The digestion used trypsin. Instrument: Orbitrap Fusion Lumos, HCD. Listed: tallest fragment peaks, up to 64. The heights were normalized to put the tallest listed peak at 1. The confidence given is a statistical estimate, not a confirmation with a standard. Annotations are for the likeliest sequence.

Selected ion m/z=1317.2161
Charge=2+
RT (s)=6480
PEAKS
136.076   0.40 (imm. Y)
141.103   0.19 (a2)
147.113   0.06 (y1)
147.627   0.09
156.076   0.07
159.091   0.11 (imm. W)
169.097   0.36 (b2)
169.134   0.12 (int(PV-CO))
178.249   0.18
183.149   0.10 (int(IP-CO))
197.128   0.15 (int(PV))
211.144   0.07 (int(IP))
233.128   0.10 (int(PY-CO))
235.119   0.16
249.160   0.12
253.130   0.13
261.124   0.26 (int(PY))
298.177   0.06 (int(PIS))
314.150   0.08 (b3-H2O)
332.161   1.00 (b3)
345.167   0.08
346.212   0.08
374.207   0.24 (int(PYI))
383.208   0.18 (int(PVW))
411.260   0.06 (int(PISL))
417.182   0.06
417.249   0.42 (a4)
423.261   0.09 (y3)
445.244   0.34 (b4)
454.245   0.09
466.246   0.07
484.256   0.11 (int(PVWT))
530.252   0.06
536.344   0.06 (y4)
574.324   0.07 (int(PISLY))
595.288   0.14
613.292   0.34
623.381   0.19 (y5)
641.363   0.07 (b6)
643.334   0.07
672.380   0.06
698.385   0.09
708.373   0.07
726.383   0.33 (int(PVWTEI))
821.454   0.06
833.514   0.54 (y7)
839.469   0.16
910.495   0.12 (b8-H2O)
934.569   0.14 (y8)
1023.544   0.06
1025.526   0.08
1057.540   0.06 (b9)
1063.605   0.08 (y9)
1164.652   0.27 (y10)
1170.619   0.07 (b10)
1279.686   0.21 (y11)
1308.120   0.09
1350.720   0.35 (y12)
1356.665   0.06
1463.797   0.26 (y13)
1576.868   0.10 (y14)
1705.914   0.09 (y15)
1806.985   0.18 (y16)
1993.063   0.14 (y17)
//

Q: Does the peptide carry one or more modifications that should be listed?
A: None.

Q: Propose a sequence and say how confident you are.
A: APYIPVWTEILADTETPISLYLK
Certainty: 99%

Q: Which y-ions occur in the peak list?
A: y1, y3, y4, y5, y7, y8, y9, y10, y11, y12, y13, y14, y15, y16 and y17.

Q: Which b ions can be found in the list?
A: b2, b3, b4, b6, b9 and b10.

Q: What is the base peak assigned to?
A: The ion at m/z 332.161 is b3, corresponding to the first 3 residues (APY), charge 1+.

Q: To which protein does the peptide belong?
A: Anthranilate synthase component 1 (trpE, Q2RIT4), residues 16 to 38; it is shared, with other genes numbering 1.